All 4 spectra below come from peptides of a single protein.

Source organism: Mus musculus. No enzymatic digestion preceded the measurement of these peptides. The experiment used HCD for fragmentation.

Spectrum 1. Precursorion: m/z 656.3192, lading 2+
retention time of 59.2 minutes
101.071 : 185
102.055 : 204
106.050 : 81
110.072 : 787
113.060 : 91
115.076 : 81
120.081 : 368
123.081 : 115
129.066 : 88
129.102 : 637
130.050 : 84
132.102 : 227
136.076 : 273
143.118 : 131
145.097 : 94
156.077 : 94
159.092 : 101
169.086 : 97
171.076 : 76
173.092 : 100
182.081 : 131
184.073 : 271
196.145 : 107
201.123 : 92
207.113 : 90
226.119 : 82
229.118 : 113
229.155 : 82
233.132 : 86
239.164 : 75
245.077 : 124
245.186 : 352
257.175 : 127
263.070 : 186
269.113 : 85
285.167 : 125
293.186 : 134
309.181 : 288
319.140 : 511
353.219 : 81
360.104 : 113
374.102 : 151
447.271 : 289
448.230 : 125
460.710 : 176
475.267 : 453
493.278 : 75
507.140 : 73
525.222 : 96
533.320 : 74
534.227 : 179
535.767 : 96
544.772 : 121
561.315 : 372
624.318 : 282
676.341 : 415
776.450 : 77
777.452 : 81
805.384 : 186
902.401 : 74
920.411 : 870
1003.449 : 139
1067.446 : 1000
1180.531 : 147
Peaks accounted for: 1067.45 = b8; 920.41 = b7; 676.34 = b5; 561.32 = b4; 245.19 = y2; 624.32 = precursor-CH4SO(2+); 136.08 = immonium Y; 132.10 = y1; 102.06 = immonium E; 805.38 = b6; 101.07 = immonium Q; 534.23 = b8(2+); 460.71 = b7(2+); 1180.53 = b9; 1003.45 = b8-CH4SO; 257.18 = a2; 448.23 = b3; 285.17 = b2; 360.10 = DED internal; 525.22 = b8-H2O(2+); 533.32 = a4; 902.40 = b7-H2O; 507.14 = DEDM(+15.99) internal
Rank 1: RQYLDEDM(+15.99)LL (99%)

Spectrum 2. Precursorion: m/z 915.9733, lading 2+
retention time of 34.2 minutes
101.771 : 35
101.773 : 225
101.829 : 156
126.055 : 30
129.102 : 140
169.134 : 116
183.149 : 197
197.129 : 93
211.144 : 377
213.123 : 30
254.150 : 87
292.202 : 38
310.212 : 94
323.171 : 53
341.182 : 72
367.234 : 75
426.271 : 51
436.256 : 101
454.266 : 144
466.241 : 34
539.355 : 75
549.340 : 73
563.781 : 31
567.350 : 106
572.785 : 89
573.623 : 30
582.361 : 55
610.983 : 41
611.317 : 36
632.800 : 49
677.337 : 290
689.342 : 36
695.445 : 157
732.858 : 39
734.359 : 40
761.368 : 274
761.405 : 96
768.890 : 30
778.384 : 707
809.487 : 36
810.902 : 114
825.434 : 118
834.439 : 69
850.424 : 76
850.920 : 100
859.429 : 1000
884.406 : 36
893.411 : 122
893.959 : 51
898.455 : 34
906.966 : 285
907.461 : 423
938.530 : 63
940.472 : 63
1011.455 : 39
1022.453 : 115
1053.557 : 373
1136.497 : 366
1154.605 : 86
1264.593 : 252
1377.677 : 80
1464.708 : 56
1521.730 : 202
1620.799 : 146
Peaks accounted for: 859.43 = y15(2+); 778.38 = y6; 907.46 = precursor-NH3(2+); 211.14 = b2; 1053.56 = b10; 1136.50 = y9; 677.34 = y5; 906.97 = precursor-H2O(2+); 761.37 = y13(2+); 1264.59 = y10; 1521.73 = y13; 183.15 = a2; 695.45 = b7; 1620.80 = y14; 454.27 = b5; 893.41 = y7; 825.43 = b15(2+); 169.13 = PV-CO internal; 1022.45 = y8; 810.90 = y14(2+); 567.35 = b6; 436.26 = b5-H2O; 850.92 = y15-NH3(2+); 761.41 = b14(2+); 310.21 = b3; 197.13 = PV internal; 254.15 = PVG internal; 1154.61 = b11; 1377.68 = y11; 850.42 = y15-H2O(2+); 539.36 = a6; 367.23 = b4; 549.34 = b6-H2O; 341.18 = PVGS internal; 938.53 = b9; 1464.71 = y12; 582.36 = PVGSLK internal; 426.27 = a5; 632.80 = y10(2+); 732.86 = y12(2+); 292.20 = b3-H2O; 809.49 = b8; 689.34 = y11(2+); 466.24 = y3
Rank 1: IPVGSLKNEDTPNRQY (99%)

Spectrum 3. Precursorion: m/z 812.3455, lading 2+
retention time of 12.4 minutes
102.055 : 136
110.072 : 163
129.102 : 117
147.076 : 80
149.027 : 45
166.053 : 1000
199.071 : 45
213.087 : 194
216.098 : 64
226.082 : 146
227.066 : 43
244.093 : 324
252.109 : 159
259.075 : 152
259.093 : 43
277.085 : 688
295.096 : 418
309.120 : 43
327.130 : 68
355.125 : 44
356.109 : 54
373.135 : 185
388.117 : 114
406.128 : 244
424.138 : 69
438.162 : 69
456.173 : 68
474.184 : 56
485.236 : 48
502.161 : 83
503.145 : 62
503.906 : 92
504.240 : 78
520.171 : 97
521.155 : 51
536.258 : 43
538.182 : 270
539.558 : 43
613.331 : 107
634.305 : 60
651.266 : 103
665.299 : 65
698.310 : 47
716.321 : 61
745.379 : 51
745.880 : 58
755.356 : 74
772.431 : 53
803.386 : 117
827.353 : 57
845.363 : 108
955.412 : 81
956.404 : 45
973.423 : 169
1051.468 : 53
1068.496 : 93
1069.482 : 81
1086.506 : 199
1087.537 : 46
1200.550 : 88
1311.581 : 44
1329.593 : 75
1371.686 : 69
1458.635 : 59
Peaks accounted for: 166.05 = y1; 277.09 = y2-H2O; 295.10 = y2; 244.09 = b2; 538.18 = y4; 406.13 = y3-H2O; 1086.51 = b9; 373.14 = NEE internal; 973.42 = b8; 226.08 = b2-H2O; 102.06 = a1; 845.36 = b7; 651.27 = y5; 520.17 = y4-H2O; 1068.50 = b9-H2O; 1200.55 = b10; 1069.48 = b9-NH3; 955.41 = b8-H2O; 1329.59 = b11; 424.14 = y3; 456.17 = b4-H2O; 327.13 = b3-H2O; 665.30 = b11(2+); 216.10 = a2; 716.32 = b6; 1458.64 = b12; 827.35 = b7-H2O; 474.18 = b4; 521.16 = y4-NH3; 485.24 = NEQI internal; 698.31 = b6-H2O; 956.40 = b8-NH3; 355.13 = NEE-H2O internal; 1311.58 = b11-H2O; 227.07 = b2-NH3; 259.09 = EE internal
Rank 1: ENTEKNEQINEEM(+15.99) (90%) or ENETKNEQINEEM(+15.99) (10%)
Two adjacent residues could be the other way round.
Likely interfering peptide: HNGQVAEDAVSRPKD/2 at m/z 811.90, with 252.11 = b2; 536.26 = b5; 772.43 = y7; 1087.54 = y10; 1371.69 = y13

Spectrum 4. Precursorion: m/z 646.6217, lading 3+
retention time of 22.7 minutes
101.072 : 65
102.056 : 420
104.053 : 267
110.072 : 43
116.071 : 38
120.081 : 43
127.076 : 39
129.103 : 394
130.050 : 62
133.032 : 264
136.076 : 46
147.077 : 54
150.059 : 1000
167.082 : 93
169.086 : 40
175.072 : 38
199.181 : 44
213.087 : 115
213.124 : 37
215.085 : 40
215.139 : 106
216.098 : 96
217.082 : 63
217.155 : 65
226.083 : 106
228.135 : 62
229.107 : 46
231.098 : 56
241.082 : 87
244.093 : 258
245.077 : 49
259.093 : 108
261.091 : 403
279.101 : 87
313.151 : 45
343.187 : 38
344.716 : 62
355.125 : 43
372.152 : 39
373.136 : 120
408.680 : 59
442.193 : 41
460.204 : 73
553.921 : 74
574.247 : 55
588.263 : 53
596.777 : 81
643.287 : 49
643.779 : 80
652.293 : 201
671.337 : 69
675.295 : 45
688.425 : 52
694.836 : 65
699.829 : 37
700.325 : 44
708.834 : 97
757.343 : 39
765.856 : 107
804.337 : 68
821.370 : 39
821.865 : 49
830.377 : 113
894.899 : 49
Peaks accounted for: 150.06 = y1; 102.06 = immonium E; 261.09 = y2-H2O; 104.05 = immonium M; 244.09 = EN internal; 652.29 = b11(2+); 373.14 = NEE internal; 213.09 = TE-H2O internal; 830.38 = b14(2+); 259.09 = EE internal; 765.86 = b13(2+); 226.08 = EN-H2O internal; 708.83 = b12(2+); 216.10 = NT internal; 279.10 = y2; 241.08 = EE-H2O internal; 643.78 = b11-NH3(2+); 460.20 = b4; 804.34 = b7; 101.07 = immonium Q; 228.14 = IN internal; 231.10 = TE internal; 574.25 = b5; 588.26 = b10(2+); 821.87 = b14-NH3(2+); 643.29 = b11-H2O(2+); 894.90 = b15(2+); 313.15 = b3-H2O; 675.30 = b6; 700.33 = b12-NH3(2+); 355.13 = NEE-H2O internal; 442.19 = b4-H2O; 372.15 = NEQ internal; 821.37 = b14-H2O(2+); 757.34 = b13-NH3(2+); 175.07 = a2; 699.83 = b12-H2O(2+)
Rank 1: DSKENTEKNEQINEEM (99%)

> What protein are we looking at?
Secretogranin-2 (Scg2, Q03517).

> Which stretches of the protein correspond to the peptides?
DSKENTEKNEQINEEM (269-284), ENTEKNEQINEEM (272-284), IPVGSLKNEDTPNRQY (569-584), RQYLDEDMLL (582-591).

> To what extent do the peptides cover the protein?
The coverage comes to 39 of 617 residues, or 6%.